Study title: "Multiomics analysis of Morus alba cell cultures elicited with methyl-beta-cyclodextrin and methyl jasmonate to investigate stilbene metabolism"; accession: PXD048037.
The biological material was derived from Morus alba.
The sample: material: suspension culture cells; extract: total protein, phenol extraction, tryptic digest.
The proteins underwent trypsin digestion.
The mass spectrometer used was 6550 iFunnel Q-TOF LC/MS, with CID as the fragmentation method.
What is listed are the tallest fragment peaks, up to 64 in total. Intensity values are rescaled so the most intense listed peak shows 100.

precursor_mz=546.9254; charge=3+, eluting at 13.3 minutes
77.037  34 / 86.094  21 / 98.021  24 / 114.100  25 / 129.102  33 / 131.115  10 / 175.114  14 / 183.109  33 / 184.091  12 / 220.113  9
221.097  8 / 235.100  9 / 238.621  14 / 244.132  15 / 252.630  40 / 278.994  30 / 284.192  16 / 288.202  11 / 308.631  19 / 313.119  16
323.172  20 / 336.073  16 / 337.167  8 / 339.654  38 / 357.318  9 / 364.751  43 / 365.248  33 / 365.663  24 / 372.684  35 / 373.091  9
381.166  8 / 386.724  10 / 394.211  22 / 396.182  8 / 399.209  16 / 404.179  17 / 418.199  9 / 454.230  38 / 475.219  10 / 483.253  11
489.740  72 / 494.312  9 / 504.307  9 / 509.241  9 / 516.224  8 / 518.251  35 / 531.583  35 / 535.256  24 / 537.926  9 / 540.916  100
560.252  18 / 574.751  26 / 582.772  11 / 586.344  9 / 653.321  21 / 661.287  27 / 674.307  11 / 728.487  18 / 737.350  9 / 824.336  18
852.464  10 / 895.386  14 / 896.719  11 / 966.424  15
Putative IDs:
- (+27.99)-HKEHIAAYGEGNER: 0.70
Measured neutral mass: 1637.754 Da
Assignments:
77.037  34 <?> / 86.094  21 <Imm-L/I> / 98.021  24 <?> / 114.100  25 <?> / 129.102  33 <?> / 131.115  10 <?> / 175.114  14 <?> / 183.109  33 <?> / 184.091  12 <?> / 220.113  9 <?>
221.097  8 <?> / 235.100  9 <?> / 238.621  14 <?> / 244.132  15 <?> / 252.630  40 <?> / 278.994  30 <?> / 284.192  16 <?> / 288.202  11 <?> / 308.631  19 <?> / 313.119  16 <?>
323.172  20 <?> / 336.073  16 <?> / 337.167  8 <b5^2> / 339.654  38 <?> / 357.318  9 <?> / 364.751  43 <?> / 365.248  33 <?> / 365.663  24 <?> / 372.684  35 <b6^2> / 373.091  9 <?>
381.166  8 <?> / 386.724  10 <?> / 394.211  22 <?> / 396.182  8 <?> / 399.209  16 <b7-18^2> / 404.179  17 <?> / 418.199  9 <y3> / 454.230  38 <?> / 475.219  10 <y4> / 483.253  11 <?>
489.740  72 <b8^2> / 494.312  9 <?> / 504.307  9 <?> / 509.241  9 <b9-18^2> / 516.224  8 <?> / 518.251  35 <b9^2> / 531.583  35 <?> / 535.256  24 <?> / 537.926  9 <?> / 540.916  100 <p-18^3>
560.252  18 <b4> / 574.751  26 <?> / 582.772  11 <b10^2> / 586.344  9 <?> / 653.321  21 <?> / 661.287  27 <y6> / 674.307  11 <?> / 728.487  18 <?> / 737.350  9 <y13^2> / 824.336  18 <y7>
852.464  10 <?> / 895.386  14 <y8> / 896.719  11 <?> / 966.424  15 <y9>